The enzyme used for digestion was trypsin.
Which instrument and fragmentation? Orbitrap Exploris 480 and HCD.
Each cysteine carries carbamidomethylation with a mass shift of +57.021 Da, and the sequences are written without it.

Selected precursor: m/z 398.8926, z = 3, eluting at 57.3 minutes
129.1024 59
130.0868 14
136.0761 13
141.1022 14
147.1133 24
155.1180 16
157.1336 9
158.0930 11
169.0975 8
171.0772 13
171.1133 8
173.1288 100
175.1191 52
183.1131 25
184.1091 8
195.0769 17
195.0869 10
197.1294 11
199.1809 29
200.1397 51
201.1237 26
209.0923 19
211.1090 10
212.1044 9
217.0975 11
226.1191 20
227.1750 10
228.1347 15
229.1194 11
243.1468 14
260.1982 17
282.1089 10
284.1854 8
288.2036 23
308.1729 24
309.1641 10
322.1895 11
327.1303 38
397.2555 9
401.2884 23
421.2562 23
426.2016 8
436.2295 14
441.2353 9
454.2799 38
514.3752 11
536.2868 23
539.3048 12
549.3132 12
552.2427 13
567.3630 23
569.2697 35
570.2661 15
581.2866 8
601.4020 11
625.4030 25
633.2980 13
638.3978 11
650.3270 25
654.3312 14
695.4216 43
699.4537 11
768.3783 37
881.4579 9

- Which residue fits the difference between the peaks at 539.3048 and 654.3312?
  Observed difference: 115.0264. Matching residue: aspartate (D). Residue mass: 115.0269.

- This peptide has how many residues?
  10 amino acid residues.

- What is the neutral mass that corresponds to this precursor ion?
  Applying (m/z − 1.00728) × 3 yields 1193.656 Da.

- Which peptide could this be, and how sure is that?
  * SLLLNDNHLR (0.99)

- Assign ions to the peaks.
  158.0930 y1-NH3
173.1288 a2
175.1191 y1
183.1131 b2-H2O
201.1237 b2
288.2036 y2
441.2353 y7^2+
539.3048 y4
654.3312 y5
768.3783 y6
881.4579 y7
Likely also present: NKPNDVNLGAIGHLK, charge 4, m/z 398.23; its peaks: y1 147.1133, b2 243.1468, y2 260.1982, y3 397.2555, y4 454.2799, y5 567.3630, b5 569.2697, y6 638.3978, y7 695.4216